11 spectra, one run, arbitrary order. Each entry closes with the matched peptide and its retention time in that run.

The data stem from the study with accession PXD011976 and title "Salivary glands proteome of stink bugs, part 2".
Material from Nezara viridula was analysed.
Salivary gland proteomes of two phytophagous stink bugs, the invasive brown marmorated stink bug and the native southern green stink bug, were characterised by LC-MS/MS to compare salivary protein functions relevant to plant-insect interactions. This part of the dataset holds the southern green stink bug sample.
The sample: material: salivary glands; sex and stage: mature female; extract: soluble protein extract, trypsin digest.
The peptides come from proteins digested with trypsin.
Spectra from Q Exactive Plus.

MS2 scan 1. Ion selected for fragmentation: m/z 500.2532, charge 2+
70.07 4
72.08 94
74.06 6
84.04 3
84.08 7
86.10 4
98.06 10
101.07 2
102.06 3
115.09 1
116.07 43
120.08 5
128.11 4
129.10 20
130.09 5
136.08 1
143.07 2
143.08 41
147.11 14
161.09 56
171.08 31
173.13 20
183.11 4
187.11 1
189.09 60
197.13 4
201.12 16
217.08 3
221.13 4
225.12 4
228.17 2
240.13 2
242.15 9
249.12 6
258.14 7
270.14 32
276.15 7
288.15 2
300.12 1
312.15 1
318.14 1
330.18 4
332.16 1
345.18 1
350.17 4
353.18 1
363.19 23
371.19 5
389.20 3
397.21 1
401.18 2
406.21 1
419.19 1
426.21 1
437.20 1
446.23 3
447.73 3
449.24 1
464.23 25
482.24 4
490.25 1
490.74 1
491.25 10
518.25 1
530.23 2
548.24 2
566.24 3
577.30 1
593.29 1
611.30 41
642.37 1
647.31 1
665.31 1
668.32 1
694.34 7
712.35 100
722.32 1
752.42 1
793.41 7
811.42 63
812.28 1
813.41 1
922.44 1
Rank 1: STVTFTSEK
Confidence in the match: very strong, 99%
Lower-ranked matches: none found
Fragment assignments: y6 (712.35) | V immonium (72.08) | y7 (811.42) | b2 (189.09) | a2 (161.09) | y5 (611.30) | b3-H2O (270.14) | b2-H2O (171.08) | y4 (464.23) | y3 (363.19) | internal-TV-CO (173.13) | y1-H2O (129.10) | internal-TV (201.12) | y1 (147.11) | p-H2O(2+) (491.25) | y6-H2O (694.34) | y7-H2O (793.41) | y2 (276.15) | y2-H2O (258.14) | K-NH3 immonium (84.08) | internal-TF (249.12) | T immonium (74.06) | b4-H2O (371.19) | y1-NH3 (130.09) | F immonium (120.08) | internal-TF-CO (221.13) | internal-TFT (350.17) | internal-TV-H2O (183.11) | y8-H2O(2+) (447.73) | b4 (389.20) | E immonium (102.06) | internal-SE (217.08) | y4-H2O (446.23) | E-H2O immonium (84.04) | b3 (288.15) | y5-H2O (593.29) | internal-TFT-H2O (332.16) | y3-H2O (345.18) | y7-H2O(2+) (397.21) | b5-H2O (518.25) | internal-TFTS (437.20) | y7(2+) (406.21)
Recorded at 17.3 min

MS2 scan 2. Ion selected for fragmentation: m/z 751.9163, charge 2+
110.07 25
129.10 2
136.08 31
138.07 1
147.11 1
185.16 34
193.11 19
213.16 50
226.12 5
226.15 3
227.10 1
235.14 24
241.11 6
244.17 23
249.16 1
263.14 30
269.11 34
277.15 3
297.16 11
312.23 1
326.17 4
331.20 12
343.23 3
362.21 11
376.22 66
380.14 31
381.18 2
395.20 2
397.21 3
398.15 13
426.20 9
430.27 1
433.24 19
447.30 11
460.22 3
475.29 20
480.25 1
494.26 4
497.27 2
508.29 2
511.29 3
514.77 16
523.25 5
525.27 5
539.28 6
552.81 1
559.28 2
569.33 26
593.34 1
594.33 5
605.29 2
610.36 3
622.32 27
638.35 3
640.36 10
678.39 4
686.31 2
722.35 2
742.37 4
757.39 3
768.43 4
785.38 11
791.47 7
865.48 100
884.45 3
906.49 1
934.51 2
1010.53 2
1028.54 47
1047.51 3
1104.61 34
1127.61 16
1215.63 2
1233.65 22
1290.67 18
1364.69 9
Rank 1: IVYVYPQAPEVPK
Confidence in the match: very strong, 99%
Lower-ranked matches: none found
Fragment assignments: y8 (865.48) | b3 (376.22) | b2 (213.16) | y9 (1028.54) | a2 (185.16) | Y immonium (136.08) | internal-VY (263.14) | internal-PQAPEV (622.32) | y5 (569.33) | internal-VY-CO (235.14) | y2 (244.17) | b4 (475.29) | y8(2+) (433.24) | y11 (1290.67) | y10 (1127.61) | y9(2+) (514.77) | internal-PQA (297.16) | a4 (447.30) | internal-VYV (362.21) | y6 (640.36) | internal-YVY (426.20) | internal-YVYP (523.25) | internal-VYVY (525.27) | internal-PQ (226.12) | y7 (768.43) | internal-PEV (326.17) | internal-YPQA (460.22) | internal-APEV (397.21) | y3 (343.23) | y2-H2O (226.15) | a5 (610.36) | b5 (638.35) | b8 (934.51) | y9-H2O (1010.53) | y1-H2O (129.10) | internal-PE (227.10) | y1 (147.11)
Recorded at 34.5 min

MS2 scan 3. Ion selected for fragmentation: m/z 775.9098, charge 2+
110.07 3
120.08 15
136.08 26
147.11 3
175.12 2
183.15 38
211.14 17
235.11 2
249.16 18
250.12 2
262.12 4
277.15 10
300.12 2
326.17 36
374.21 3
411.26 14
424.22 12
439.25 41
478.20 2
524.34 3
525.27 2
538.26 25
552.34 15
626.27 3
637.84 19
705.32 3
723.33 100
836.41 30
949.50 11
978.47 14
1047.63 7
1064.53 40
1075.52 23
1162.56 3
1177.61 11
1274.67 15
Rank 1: YLPIDIIPSDYGGK
Confidence in the match: very strong, 99%
Lower-ranked matches: none found
Fragment assignments: y7 (723.33) | internal-LPID (439.25) | y10 (1064.53) | internal-LP-CO (183.15) | internal-PID (326.17) | y8 (836.41) | Y immonium (136.08) | y12(2+) (637.84) | a2 (249.16) | internal-LP (211.14) | internal-PIDII (552.34) | y12 (1274.67) | internal-IIPS (411.26) | y4 (424.22) | y9 (949.50) | y11 (1177.61) | b2 (277.15) | b3 (374.21) | y6 (626.27) | y1 (147.11) | y7-H2O (705.32) | internal-PSD (300.12)
Recorded at 47.5 min

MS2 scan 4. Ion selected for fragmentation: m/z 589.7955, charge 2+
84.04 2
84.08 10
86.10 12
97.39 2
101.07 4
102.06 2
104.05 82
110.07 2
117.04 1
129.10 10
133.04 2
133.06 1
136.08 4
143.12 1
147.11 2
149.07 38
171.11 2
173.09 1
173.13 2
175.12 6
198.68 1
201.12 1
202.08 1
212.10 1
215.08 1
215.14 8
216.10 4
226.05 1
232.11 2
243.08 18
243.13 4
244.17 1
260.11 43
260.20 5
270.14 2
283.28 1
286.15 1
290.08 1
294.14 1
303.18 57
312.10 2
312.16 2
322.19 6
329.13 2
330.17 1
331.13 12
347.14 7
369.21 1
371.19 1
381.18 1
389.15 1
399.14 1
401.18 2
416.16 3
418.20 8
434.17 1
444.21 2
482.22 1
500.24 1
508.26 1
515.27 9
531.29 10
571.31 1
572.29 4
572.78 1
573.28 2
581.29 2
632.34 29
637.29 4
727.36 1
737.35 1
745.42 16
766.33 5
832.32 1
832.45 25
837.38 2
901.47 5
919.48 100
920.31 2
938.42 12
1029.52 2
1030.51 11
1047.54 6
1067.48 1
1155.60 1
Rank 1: MQSSLTLDQR
Confidence in the match: very strong, 99%
Lower-ranked matches: none found
Fragment assignments: y8 (919.48) | M immonium (104.05) | y2 (303.18) | b2 (260.11) | y5 (632.34) | y7 (832.45) | b2-NH3 (243.08) | y6 (745.42) | L/I immonium (86.10) | y9-NH3 (1030.51) | y4 (531.29) | y9-H2O(2+) (515.27) | internal-LT (215.14) | y3 (418.20) | b3 (347.14) | y9 (1047.54) | y1 (175.12) | y8-H2O (901.47) | Q immonium (101.07) | internal-QS (216.10) | b4-H2O (416.16) | a2 (232.11) | y3-NH3 (401.18) | Q-NH3 immonium (84.04) | internal-TLD-H2O (312.16) | b3-H2O (329.13) | p-NH3(2+) (581.29) | internal-SL-CO (173.13) | internal-SL (201.12) | y2-NH3 (286.15) | b4 (434.17) | internal-TLD (330.17)
Recorded at 21.6 min

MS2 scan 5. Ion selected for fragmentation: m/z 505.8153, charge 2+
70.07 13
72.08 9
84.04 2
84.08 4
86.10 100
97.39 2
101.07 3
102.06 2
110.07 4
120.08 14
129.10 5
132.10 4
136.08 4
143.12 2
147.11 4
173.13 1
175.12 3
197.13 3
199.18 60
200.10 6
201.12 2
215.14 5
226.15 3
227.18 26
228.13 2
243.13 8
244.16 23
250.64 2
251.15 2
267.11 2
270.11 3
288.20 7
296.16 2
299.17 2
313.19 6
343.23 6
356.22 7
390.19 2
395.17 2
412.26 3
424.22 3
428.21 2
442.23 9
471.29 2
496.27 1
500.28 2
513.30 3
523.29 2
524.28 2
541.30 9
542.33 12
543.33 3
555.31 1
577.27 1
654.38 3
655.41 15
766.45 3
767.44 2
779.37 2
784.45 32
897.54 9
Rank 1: ILEIAQVPK
Confidence in the match: very strong, 99%
Lower-ranked matches: none found
Fragment assignments: L/I immonium (86.10) | a2 (199.18) | y7 (784.45) | b2 (227.18) | y2 (244.16) | y6 (655.41) | P immonium (70.07) | y5 (542.33) | internal-EIAQ (442.23) | V immonium (72.08) | y8 (897.54) | internal-LE (243.13) | b3 (356.22) | y3 (343.23) | internal-IAQ (313.19) | internal-AQ (200.10) | internal-LE-CO (215.14) | y1-H2O (129.10) | K-NH3 immonium (84.08) | y1 (147.11) | y2-H2O (226.15) | Q immonium (101.07) | y7-H2O (766.45) | internal-VP (197.13) | internal-IAQV (412.26) | y4 (471.29) | E-H2O immonium (84.04) | internal-AQV (299.17) | E immonium (102.06) | internal-QV (228.13)
Recorded at 30.7 min

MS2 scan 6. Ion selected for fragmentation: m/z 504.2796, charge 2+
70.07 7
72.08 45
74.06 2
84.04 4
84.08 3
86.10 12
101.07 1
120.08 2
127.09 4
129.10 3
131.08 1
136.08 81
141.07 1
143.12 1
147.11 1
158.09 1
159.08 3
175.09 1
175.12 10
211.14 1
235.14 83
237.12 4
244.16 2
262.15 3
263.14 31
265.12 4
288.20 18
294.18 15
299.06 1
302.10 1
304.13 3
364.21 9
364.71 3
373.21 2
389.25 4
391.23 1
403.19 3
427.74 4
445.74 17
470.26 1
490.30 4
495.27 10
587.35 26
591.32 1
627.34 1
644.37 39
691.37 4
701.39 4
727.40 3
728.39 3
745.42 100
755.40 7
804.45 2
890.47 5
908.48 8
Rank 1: VYTGPTTLR
Confidence in the match: very strong, 99%
Lower-ranked matches: none found
Fragment assignments: y7 (745.42) | a2 (235.14) | Y immonium (136.08) | V immonium (72.08) | y6 (644.37) | b2 (263.14) | y5 (587.35) | y2 (288.20) | y8-H2O(2+) (445.74) | y5(2+) (294.18) | L/I immonium (86.10) | y1 (175.12) | p-H2O(2+) (495.27) | y8 (908.48) | P immonium (70.07) | y8-H2O (890.47) | internal-YT (265.12) | internal-YT-CO (237.12) | y4 (490.30) | y3 (389.25) | y7-NH3 (728.39) | internal-TG (159.08) | b4-H2O (403.19) | y7-H2O (727.40) | T immonium (74.06) | y7(2+) (373.21) | internal-TG-H2O (141.07) | y1-NH3 (158.09) | internal-TG-CO (131.08)
Recorded at 20.8 min

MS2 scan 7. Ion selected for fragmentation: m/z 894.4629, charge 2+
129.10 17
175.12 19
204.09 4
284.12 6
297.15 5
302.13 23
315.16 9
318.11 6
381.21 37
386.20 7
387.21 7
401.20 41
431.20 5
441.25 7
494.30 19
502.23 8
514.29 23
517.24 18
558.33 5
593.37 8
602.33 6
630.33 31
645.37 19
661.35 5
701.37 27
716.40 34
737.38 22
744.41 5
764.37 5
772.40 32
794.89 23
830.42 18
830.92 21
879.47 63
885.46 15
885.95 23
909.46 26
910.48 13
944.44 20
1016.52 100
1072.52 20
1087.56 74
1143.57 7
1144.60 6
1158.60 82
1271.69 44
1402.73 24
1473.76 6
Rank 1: KADAMLAAHYASQAALR
Confidence in the match: very strong, 99%
Lower-ranked matches: none found
Fragment assignments: y9 (1016.52) | y11 (1158.60) | y10 (1087.56) | y8 (879.47) | y12 (1271.69) | y7 (716.40) | b8 (772.40) | b6 (630.33) | b7 (701.37) | b9 (909.46) | y13 (1402.73) | y15(2+) (794.89) | p-NH3(2+) (885.95) | y14(2+) (737.38) | y16(2+)+i (830.92) | b10 (1072.52) | y1 (175.12) | y6 (645.37) | y16(2+) (830.42) | b5 (517.24) | p-H2O(2+) (885.46) | b3 (315.16) | internal-AMLA (387.21) | b4 (386.20) | b11 (1143.57) | a6 (602.33) | y14 (1473.76) | internal-DAM (318.11) | b3-H2O (297.15) | internal-DAML (431.20) | y5 (558.33) | a8 (744.41)
Recorded at 27.5 min

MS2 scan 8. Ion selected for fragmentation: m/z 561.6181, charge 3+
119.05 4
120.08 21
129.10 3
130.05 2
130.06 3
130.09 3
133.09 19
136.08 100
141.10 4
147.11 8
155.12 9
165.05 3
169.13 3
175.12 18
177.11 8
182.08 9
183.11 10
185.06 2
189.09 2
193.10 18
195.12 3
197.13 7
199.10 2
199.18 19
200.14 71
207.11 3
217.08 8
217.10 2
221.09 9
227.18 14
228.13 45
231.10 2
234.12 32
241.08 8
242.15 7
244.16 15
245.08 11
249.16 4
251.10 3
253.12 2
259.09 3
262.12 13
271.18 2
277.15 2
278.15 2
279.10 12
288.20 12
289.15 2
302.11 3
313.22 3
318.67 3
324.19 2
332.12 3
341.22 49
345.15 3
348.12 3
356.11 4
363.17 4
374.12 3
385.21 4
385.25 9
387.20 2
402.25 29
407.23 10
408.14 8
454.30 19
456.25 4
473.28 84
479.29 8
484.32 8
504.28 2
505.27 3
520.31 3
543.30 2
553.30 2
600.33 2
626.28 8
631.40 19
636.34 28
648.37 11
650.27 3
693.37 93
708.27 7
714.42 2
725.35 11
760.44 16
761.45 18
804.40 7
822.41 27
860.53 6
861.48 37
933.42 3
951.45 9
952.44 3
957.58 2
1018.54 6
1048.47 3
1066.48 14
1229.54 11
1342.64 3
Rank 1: NILLYDEEGYANLR
Confidence in the match: very strong, 99%
Lower-ranked matches: none found
Fragment assignments: Y immonium (136.08) | y6 (693.37) | y4 (473.28) | a2 (200.14) | b3 (341.22) | b2 (228.13) | y3 (402.25) | y5 (636.34) | y7 (822.41) | b4 (454.30) | internal-IL-CO (199.18) | internal-GY-CO (193.10) | y1 (175.12) | y9 (1066.48) | internal-IL (227.18) | internal-YD (279.10) | y2 (288.20) | y10 (1229.54) | internal-DE (245.08) | y8 (951.45) | internal-GY (221.09) | internal-EE-H2O (241.08) | internal-DE-CO (217.08) | internal-YDE (408.14) | y7-H2O (804.40) | internal-LY-CO (249.16) | y4-NH3 (456.25) | internal-DEE-H2O (356.11) | internal-EE (259.09) | internal-YD-CO (251.10) | y9-H2O (1048.47) | internal-DEE (374.12) | y5(2+) (318.67) | a3 (313.22) | internal-LLYD (505.27) | internal-LY (277.15) | b5-NH3 (600.33) | b3-NH3 (324.19) | y2-NH3 (271.18) | internal-EE-CO (231.10)
Probable co-eluting peptide: NFTEFVPLR (2+), giving b2 (262.12) | b3 (363.17) | y3 (385.25) | y4 (484.32) | y6 (760.44) | y7 (861.48)
Recorded at 40.9 min

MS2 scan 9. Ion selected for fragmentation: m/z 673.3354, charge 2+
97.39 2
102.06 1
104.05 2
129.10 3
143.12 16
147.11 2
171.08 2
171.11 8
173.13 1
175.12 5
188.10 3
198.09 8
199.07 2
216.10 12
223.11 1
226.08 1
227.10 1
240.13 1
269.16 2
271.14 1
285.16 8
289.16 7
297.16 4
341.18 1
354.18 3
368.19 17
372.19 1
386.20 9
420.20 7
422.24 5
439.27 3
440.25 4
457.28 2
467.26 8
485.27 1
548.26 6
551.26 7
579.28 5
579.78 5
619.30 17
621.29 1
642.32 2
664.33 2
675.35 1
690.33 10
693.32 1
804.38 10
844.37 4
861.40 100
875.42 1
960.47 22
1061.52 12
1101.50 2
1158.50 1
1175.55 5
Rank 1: GINTVGNAAQMGGR
Confidence in the match: very strong, 99%
Lower-ranked matches: none found
Fragment assignments: y9 (861.40) | y10 (960.47) | y6 (619.30) | b4-H2O (368.19) | a2 (143.12) | internal-NT (216.10) | y11 (1061.52) | y8 (804.38) | y7 (690.33) | b4 (386.20) | b5-H2O (467.26) | b2 (171.11) | internal-NT-H2O (198.09) | b3 (285.16) | y3 (289.16) | y4 (420.20) | y5 (548.26) | y12 (1175.55) | y12-H2O(2+)+i (579.78) | y1 (175.12) | y12-H2O(2+) (579.28) | y9-NH3 (844.37) | internal-NT-CO (188.10) | M immonium (104.05) | a5 (457.28) | p-H2O(2+) (664.33) | internal-NTVG (372.19) | internal-VGN (271.14) | b5 (485.27)
Recorded at 19.7 min

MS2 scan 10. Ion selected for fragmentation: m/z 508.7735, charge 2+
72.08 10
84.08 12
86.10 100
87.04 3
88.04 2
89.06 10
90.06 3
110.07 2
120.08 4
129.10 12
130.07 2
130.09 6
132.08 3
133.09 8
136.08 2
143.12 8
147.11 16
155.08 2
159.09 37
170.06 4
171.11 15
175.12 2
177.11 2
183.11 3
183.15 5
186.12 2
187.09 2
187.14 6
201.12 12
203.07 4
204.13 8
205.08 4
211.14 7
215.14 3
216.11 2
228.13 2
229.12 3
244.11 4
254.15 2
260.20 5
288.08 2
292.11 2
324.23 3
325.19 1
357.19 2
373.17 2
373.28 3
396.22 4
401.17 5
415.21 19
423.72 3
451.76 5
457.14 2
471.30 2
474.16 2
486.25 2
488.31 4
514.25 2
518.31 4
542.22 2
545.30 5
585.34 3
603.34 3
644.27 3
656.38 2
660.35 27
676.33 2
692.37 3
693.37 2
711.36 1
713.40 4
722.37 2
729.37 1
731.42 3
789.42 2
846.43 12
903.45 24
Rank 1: LGWGDDLIK
Confidence in the match: very strong, 99%
Lower-ranked matches: none found
Fragment assignments: L/I immonium (86.10) | W immonium (159.09) | y6 (660.35) | y8 (903.45) | y7-NH3(2+) (415.21) | y1 (147.11) | b2 (171.11) | internal-DL-CO (201.12) | y7 (846.43) | K-NH3 immonium (84.08) | y1-H2O (129.10) | a2 (143.12) | y1-NH3 (130.09) | y2 (260.20) | internal-GDDL (401.17) | internal-GW (244.11) | y4 (488.31) | y3 (373.28) | internal-DL (229.12) | y7(2+) (423.72) | b6 (644.27) | y5 (603.34) | D immonium (88.04) | internal-GDD (288.08) | internal-GW-CO (216.11) | internal-WGDD (474.16) | b3 (357.19)
Recorded at 38.6 min

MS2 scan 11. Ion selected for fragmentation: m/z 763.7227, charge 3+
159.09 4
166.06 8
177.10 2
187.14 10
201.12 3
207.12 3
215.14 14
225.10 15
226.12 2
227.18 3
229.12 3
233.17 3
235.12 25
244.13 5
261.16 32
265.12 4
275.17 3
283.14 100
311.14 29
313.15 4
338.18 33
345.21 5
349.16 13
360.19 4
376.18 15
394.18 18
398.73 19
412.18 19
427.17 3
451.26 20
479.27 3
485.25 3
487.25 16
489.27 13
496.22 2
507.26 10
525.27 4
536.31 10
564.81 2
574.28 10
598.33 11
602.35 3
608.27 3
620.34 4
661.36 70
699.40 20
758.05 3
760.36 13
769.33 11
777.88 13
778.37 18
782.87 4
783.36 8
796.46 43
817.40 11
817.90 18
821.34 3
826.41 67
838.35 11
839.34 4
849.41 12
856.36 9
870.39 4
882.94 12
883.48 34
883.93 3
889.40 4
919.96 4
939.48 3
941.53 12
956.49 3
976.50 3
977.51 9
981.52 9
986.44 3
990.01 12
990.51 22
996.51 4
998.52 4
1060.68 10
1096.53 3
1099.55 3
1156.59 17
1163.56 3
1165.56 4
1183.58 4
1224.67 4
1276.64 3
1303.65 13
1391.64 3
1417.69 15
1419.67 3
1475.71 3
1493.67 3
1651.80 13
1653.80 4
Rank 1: FYTLIPHNFGTDSPPLLDNK
Confidence in the match: very strong, 99%
Lower-ranked matches: none found
Fragment assignments: a2 (283.14) | y15(2+) (826.41) | y7 (796.46) | y8 (883.48) | y2 (261.16) | b2 (311.14) | internal-PH (235.12) | y18(2+)+i (990.51) | y6 (699.40) | y7(2+) (398.73) | b3 (412.18) | b3-H2O (394.18) | y15-NH3(2+) (817.90) | y11 (1156.59) | y3 (376.18) | y13 (1417.69) | internal-TL (215.14) | y12 (1303.65) | y4 (489.27) | y14(2+) (777.88) | y15 (1651.80) | internal-PHN (349.16) | y18(2+) (990.01) | y16(2+) (882.94) | y15-H2O(2+) (817.40) | b4-H2O (507.26) | internal-TL-CO (187.14) | internal-PPLLD (536.31) | y2-NH3 (244.13) | b4 (525.27) | internal-YT (265.12) | b5-H2O (620.34) | y9 (998.52) | y5 (602.35) | y10 (1099.55) | p-NH3(3+) (758.05) | internal-LD (229.12) | y17(2+) (939.48) | internal-PH-CO (207.12) | internal-LD-CO (201.12) | internal-LI (227.18)
Recorded at 47.4 min